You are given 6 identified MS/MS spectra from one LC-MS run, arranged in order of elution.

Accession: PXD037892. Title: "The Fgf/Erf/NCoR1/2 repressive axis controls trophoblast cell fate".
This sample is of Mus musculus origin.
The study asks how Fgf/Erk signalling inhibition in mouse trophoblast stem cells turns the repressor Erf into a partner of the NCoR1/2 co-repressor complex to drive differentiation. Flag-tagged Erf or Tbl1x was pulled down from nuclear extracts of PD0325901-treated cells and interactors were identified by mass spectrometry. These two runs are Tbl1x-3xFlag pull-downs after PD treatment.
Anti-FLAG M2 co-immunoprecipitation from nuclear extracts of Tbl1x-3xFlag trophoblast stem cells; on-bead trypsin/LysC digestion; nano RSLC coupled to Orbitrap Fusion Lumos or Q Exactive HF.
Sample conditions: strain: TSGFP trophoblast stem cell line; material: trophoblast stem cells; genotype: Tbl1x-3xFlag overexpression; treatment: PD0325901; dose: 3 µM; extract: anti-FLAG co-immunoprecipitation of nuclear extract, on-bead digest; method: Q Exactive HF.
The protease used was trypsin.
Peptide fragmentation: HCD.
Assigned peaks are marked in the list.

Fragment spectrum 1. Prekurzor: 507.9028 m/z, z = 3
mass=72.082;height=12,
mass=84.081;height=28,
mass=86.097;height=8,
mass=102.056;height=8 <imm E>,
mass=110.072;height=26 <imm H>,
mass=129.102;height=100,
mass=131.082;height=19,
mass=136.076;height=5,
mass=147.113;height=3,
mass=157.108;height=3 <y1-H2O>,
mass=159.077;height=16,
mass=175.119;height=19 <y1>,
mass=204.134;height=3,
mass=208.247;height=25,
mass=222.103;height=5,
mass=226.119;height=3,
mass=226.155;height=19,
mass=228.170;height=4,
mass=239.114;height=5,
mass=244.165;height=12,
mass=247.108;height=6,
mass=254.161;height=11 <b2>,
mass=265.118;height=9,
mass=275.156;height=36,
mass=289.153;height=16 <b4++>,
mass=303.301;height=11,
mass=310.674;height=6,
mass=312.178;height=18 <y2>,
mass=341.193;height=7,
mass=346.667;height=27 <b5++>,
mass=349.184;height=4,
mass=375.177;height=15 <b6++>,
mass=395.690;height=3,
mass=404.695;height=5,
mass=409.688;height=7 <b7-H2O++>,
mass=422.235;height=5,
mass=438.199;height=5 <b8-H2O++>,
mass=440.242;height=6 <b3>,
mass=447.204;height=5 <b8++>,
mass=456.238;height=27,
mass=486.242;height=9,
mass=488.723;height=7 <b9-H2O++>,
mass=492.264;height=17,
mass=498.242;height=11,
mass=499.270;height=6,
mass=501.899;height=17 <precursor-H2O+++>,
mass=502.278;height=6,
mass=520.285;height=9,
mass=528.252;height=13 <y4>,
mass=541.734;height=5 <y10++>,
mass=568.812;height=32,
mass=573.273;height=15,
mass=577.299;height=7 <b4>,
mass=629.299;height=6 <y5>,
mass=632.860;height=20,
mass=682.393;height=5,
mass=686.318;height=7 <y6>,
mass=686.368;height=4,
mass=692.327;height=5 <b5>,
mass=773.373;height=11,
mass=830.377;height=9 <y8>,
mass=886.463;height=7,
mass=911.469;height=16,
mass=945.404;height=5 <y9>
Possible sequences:
1) RPWHDGSGTSEHR [0.99]
Molecular formula: C63H92N24O21; From protein: pre-mRNA 3' end processing protein WDR33 (Wdr33, Q8K4P0); Location: 1227-1239; Organism: Mus musculus; Neutral mass: 1520.687 Da
Likely also present: SAVKPKPQLSHSSR (3+), giving b2 159.077, y3 349.184, y4 486.242, y5 573.273, y8 911.469

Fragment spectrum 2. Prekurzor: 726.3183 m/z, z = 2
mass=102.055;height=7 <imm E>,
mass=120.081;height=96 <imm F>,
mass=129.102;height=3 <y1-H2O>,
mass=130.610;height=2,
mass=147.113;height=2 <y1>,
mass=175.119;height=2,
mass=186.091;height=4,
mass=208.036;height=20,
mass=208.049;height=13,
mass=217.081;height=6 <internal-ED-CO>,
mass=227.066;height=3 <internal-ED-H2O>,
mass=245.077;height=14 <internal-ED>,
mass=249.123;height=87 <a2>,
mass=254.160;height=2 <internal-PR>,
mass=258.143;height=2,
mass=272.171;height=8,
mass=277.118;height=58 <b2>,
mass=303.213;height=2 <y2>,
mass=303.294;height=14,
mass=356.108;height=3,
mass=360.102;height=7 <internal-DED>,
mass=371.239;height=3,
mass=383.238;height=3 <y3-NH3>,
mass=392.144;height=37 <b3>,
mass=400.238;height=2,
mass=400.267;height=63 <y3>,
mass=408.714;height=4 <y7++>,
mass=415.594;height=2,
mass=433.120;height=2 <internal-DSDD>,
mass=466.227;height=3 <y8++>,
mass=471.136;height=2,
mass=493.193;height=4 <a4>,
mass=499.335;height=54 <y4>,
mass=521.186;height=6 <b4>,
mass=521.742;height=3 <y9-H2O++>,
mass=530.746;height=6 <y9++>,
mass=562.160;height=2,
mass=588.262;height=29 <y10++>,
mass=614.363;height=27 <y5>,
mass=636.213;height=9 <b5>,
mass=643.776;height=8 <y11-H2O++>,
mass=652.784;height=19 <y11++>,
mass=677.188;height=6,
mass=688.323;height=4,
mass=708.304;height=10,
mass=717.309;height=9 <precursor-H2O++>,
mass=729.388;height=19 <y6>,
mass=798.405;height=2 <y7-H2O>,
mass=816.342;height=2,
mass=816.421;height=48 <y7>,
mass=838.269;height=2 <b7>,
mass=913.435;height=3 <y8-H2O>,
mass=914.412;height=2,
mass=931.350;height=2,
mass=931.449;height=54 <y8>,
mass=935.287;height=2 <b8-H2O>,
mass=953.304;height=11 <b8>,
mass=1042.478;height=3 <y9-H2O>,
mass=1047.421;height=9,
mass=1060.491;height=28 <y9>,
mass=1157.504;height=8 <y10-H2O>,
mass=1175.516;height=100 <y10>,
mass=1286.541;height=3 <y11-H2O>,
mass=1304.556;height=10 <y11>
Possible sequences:
1) FEDEDSDDVPRK [0.99]
Molecular formula: C60H90N16O26; From protein: RNA-binding protein 25 (Rbm25, B2RY56); Location: 693-704; Organism: Mus musculus; Neutral mass: 1450.622 Da

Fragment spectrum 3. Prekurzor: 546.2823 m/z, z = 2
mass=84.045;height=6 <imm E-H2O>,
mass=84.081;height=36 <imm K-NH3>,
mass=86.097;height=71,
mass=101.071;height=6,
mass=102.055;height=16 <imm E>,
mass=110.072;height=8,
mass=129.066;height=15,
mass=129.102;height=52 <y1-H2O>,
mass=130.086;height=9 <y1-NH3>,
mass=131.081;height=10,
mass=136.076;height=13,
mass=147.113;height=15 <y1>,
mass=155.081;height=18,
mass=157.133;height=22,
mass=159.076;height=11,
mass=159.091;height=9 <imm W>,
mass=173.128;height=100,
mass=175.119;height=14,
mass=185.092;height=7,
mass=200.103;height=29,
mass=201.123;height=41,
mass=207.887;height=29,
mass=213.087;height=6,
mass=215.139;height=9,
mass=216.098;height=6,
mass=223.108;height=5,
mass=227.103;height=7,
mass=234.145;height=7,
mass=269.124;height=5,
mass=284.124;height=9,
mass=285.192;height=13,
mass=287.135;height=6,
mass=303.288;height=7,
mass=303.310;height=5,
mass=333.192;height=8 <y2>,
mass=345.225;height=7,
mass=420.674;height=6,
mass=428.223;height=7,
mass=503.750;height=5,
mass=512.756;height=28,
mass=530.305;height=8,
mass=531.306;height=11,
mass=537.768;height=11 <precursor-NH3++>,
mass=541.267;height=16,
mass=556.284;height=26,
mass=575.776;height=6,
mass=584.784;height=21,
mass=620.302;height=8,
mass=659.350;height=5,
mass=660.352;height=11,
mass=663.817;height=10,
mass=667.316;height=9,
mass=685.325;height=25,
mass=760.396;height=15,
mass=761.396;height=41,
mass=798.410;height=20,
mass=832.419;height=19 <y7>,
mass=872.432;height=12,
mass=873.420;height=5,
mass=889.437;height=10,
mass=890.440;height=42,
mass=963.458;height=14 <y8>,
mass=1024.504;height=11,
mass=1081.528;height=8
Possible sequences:
1) KMAEVEAWK [0.90]
Molecular formula: C49H78N12O14S; From protein: Targeting protein for Xklp2 (Tpx2, A2APB8); Location: 676-684; Organism: Mus musculus; Neutral mass: 1090.550 Da
Likely also present: AGAISASGPELEGAGHSK (3+), giving b2 129.066, b3 200.103, y2 234.145, y4 428.223, y6 556.284, y7 685.325, y8 798.410, y10 1024.504, y11 1081.528

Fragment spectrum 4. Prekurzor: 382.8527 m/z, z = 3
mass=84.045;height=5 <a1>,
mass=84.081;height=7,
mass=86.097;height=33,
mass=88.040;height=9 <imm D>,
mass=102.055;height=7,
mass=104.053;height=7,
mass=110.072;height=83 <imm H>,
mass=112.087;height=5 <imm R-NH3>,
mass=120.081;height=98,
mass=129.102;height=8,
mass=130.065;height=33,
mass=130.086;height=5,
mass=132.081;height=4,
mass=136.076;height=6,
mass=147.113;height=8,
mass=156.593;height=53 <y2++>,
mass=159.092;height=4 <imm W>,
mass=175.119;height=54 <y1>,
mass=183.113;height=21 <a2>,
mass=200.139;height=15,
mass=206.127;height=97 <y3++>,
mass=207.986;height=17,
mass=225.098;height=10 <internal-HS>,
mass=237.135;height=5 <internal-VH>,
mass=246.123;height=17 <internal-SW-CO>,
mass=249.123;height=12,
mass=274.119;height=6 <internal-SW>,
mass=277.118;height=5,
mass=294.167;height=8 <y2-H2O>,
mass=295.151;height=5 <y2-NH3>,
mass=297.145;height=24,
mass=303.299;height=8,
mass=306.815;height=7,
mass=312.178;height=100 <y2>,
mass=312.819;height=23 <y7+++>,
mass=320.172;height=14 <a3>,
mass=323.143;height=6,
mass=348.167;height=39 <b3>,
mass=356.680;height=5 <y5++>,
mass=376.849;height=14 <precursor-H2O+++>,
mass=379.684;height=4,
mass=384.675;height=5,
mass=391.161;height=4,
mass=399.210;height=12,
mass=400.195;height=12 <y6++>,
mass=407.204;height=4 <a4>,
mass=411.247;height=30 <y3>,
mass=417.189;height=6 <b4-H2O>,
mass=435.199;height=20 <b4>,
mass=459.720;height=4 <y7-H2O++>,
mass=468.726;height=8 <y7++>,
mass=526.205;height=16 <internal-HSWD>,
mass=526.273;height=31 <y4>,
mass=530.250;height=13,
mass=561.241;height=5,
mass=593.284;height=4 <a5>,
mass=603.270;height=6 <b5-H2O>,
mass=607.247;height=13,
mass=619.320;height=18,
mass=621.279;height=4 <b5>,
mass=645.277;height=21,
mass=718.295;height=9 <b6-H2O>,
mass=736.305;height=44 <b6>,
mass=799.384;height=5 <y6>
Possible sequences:
1) [Gln->pyro-Glu]-QVHSWDVHR [0.99]
Molecular formula: C51H71N17O14; From protein: Nuclear pore complex protein Nup133 (Nup133, Q8R0G9); Location: 305-313; Organism: Mus musculus; Neutral mass: 1145.536 Da
Likely also present: FENLDMSHR (3+), giving b2 277.118, b3 391.161, y3 399.210, y4 530.250, y5 645.277

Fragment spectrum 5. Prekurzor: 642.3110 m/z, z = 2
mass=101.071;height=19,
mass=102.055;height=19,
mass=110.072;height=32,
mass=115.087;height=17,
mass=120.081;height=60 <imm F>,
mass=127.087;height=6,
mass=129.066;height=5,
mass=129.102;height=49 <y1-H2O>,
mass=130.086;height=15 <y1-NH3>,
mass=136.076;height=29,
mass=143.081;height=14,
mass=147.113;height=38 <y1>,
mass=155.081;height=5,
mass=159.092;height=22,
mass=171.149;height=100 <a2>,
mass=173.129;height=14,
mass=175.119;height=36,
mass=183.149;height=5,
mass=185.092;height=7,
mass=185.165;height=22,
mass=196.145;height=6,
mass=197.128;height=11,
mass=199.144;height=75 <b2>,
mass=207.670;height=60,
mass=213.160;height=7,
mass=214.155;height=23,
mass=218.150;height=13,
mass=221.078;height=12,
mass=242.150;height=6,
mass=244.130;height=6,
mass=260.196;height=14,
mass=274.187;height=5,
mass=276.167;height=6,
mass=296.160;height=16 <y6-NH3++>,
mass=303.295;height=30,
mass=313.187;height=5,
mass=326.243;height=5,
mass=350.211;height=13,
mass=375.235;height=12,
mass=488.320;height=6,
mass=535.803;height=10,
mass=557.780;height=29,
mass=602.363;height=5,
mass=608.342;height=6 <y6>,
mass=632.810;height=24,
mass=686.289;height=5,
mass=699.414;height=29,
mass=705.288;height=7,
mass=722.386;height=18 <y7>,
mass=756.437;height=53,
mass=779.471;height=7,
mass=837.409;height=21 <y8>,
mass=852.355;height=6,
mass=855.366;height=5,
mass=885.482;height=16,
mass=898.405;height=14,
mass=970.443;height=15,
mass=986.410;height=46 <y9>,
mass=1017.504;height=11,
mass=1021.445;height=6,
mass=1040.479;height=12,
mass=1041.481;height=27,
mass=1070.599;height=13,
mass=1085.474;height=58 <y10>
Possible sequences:
1) VVVC[Methylthio]DNGTGFVK [0.99]
Molecular formula: C55H90N14O17S2; Neutral mass: 1282.607 Da

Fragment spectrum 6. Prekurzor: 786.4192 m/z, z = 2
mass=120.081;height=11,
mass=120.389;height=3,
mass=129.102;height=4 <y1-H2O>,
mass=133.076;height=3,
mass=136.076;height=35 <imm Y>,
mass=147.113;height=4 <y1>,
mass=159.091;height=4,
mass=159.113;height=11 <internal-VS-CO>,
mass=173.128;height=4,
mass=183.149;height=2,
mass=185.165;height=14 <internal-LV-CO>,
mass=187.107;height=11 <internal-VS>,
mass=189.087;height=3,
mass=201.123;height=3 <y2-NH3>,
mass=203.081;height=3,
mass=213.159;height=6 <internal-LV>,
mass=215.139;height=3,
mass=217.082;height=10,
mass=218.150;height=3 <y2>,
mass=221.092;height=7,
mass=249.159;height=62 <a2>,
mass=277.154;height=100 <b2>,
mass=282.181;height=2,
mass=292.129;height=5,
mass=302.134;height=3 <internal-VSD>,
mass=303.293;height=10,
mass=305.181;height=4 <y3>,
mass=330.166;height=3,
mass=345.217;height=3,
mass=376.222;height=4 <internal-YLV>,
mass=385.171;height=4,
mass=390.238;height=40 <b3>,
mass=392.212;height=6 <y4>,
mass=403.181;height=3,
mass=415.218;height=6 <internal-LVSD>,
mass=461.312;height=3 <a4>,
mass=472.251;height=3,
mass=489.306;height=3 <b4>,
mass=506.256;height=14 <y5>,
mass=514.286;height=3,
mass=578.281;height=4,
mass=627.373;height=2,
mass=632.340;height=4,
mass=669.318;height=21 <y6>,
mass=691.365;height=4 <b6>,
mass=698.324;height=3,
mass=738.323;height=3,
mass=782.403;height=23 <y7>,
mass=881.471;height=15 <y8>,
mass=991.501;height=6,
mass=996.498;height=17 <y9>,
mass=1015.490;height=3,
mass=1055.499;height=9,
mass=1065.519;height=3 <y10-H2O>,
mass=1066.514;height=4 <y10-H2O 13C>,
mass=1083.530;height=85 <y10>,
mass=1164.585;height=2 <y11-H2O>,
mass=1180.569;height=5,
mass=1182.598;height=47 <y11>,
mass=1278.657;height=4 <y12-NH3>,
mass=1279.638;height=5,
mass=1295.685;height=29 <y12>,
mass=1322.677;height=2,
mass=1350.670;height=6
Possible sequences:
1) LYLVSDVLYNSSAK [0.99]
Molecular formula: C72H114N16O23; From protein: U2 snRNP-associated SURP motif-containing protein (U2surp, Q6NV83); Location: 595-608; Organism: Mus musculus; Neutral mass: 1570.824 Da